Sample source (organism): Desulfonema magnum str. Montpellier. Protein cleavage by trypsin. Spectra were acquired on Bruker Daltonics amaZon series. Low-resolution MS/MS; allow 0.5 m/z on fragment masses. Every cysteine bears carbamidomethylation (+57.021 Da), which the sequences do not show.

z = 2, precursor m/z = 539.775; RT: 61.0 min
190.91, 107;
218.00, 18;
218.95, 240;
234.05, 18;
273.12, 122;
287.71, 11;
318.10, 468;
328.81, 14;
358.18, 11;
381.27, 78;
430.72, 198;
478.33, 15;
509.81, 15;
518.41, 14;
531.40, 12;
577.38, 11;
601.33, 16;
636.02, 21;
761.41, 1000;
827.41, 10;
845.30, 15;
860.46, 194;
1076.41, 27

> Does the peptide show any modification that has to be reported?
No modifications to list.

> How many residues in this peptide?
10 residues long.

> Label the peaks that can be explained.
761.41 y7
381.27 y7 2+
860.46 y8
430.72 y8 2+
218.95 b2
318.10 b3
601.33 b6
827.41 b8-H2O
190.91 a2

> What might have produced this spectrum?
- AFVPSVDESK (99%)

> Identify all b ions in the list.
b2, b3 and b6.

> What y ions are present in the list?
y7 and y8.

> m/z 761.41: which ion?
That's y7 at m/z 761.41, in other words the last 7 residues (PSVDESK), charge 1+.

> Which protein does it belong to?
4Fe-4S dicluster domain-containing protein (dnm_034240, A0A975BKX1), residues 2 to 11.